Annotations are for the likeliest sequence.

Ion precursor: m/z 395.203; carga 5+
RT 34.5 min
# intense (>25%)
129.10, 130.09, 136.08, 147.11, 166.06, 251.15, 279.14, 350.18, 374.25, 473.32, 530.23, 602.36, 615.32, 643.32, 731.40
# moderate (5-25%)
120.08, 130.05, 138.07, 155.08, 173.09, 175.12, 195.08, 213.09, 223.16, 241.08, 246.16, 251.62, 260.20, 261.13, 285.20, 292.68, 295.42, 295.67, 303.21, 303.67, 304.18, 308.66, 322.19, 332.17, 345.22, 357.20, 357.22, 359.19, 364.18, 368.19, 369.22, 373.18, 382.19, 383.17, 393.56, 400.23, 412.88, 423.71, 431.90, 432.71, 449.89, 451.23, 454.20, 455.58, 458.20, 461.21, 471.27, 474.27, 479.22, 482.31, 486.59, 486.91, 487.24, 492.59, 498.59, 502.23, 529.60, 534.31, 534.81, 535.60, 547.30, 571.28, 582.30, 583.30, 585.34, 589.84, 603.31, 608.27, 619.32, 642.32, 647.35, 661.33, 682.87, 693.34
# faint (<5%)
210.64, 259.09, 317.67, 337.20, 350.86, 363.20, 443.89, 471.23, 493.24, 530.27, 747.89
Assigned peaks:
- y1, 147.11
- y2, 303.21
- y3, 374.25
- y4, 473.32
- y5, 602.36
- y6, 731.40
- y9²⁺, 589.84
- y9³⁺, 393.56
- y10²⁺, 647.35
- y10³⁺, 431.90
- y11²⁺, 682.87
- y11³⁺, 455.58
- b4, 493.24
- b5, 608.27
- y1-H2O, 129.10
- y1-NH3, 130.09
- y2-H2O, 285.20
- y3-NH3, 357.22
- y5-NH3, 585.34
- y5-H2O²⁺, 292.68
- y6-H2O²⁺, 357.20
- DRK internal, 400.23
- DADR internal, 458.20
- ADRK internal, 471.27
- imm. Y, 136.08
Proposed peptide: (ac)-HIAEDADRKYEEVARK
P(correct): 99%
Lower-ranked matches: -
Formula: C84H134N26O29; Monoisotopic mass: 1970.9810 Da; Share of listed intensity explained: 32%; Backbone bonds with an ion: 10 of 15; Taxon: Homo sapiens; Residues the ladder does not order: H1-E4, R8-Y10

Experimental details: Sample: Homo sapiens. Conditions of this sample: clinical group: histologically normal; time: fetal; material: gut; extract: basic reversed-phase peptide fractionation; method: basic reversed-phase fractionation, LTQ Orbitrap Elite; fraction: 20. Protein cleavage by trypsin. The method of fragmentation was HCD.